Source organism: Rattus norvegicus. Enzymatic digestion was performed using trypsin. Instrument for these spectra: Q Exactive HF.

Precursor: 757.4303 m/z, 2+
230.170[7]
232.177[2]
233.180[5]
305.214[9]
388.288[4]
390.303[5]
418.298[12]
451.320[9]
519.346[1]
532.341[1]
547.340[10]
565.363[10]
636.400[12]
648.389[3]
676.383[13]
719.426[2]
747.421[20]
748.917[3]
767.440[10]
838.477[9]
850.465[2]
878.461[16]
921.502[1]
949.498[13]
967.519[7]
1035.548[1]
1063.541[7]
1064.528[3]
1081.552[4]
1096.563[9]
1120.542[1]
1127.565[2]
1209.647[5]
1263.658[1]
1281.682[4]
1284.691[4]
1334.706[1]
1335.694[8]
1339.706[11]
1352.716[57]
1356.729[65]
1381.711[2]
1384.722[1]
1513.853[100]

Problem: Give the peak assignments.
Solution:
y1+ 451.320
y2+ 565.363
y3+ 636.400
y4+ 767.440
y5+ 838.477
y6+ 967.519
y7+ 1096.563
b1+ 418.298
b2+ 547.340
b3+ 676.383
b4+ 747.421
b5+ 878.461
b6+ 949.498
b7+ 1063.541
a1+ 390.303
a2+ 519.346
a3+ 648.389
a4+ 719.426
a5+ 850.465
a6+ 921.502
a7+ 1035.548
precursor-NH3++ 748.917
precursor+ 1513.853
intact tag 305.214

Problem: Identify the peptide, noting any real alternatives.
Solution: (tmtpro)-LEEAMANK(tmtpro) (prob. 99%)

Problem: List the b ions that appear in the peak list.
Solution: b1, b2, b3, b4, b5, b6 and b7.

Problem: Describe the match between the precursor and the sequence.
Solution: That is an error of -0.4 ppm, since the calculated m/z is 757.4306.

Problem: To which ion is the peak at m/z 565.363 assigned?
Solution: m/z 565.363: y2+, the last 2 residues (NK), charge 1+.

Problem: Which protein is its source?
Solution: Glutathione S-transferase omega-1 (Gsto1, Q9Z339), residues 153 to 160.